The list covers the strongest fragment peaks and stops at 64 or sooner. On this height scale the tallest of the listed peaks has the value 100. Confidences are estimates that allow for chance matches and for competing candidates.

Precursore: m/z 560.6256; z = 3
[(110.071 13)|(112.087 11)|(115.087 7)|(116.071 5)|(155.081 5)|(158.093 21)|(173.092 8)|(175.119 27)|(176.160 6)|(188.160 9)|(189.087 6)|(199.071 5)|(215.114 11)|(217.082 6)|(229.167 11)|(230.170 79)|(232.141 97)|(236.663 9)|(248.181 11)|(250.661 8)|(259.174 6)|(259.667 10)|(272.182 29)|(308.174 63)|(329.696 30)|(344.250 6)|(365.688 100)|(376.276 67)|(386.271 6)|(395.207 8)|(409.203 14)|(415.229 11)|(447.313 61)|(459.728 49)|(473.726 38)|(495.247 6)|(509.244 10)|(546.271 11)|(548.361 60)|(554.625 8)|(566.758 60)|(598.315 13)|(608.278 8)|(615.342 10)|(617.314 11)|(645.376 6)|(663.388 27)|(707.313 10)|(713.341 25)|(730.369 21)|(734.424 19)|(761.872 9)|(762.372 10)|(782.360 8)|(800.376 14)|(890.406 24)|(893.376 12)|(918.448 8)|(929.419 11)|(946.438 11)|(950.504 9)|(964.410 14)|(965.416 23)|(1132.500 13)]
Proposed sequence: [TMT6plex]-RNDDSEADTAK[TMT6plex]
P(correct): 99%
Other possibilities: none found
Modifications: a TMT 6/10/11-plex tag on the N-terminus and a TMT 6/10/11-plex tag on K11
Precursor mass error: +1.3 ppm
Share of listed intensity explained: 61%
Bond coverage: 10 of 10
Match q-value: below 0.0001
From protein: Telomere-associated protein RIF1 (RIF1, Q5UIP0)
Residues: 1948-1958
Species: Homo sapiens
Precursor neutral mass: 1678.855 Da
Residues the ladder does not order: none
What each peak is: 112.087 is imm. R-NH3, 155.081 is int TA-H2O, 173.092 is int TA, 189.087 is int SE-CO, 199.071 is int SE-H2O, 217.082 is int SE, 230.170 is whole tag, 250.661 is b2++, 308.174 is b3++, 365.688 is b4++, 376.276 is y1+, 386.271 is b1+, 409.203 is b5++, 447.313 is y2+, 473.726 is b6++, 509.244 is b7++, 548.361 is y3+, 554.625 is p-H2O+++, 566.758 is b8++, 598.315 is b3-NH3+, 608.278 is b9-H2O++, 615.342 is b3+, 645.376 is y4-H2O+, 663.388 is y4+, 713.341 is b4-NH3+, 730.369 is b4+, 734.424 is y5+, 800.376 is b5-NH3+, 918.448 is a6+, 929.419 is b6-NH3+, 946.438 is b6+, 950.504 is y7+, 1132.500 is b8+

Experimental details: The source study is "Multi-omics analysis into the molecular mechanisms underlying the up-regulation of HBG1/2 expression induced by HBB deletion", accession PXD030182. Species sampled: Homo sapiens. The sample: strain: HUDEP2; material: cells; mixed conditions: wild type and HBB knockout. Proteins were cut into peptides with trypsin. Acquisition: HCD on LTQ Orbitrap.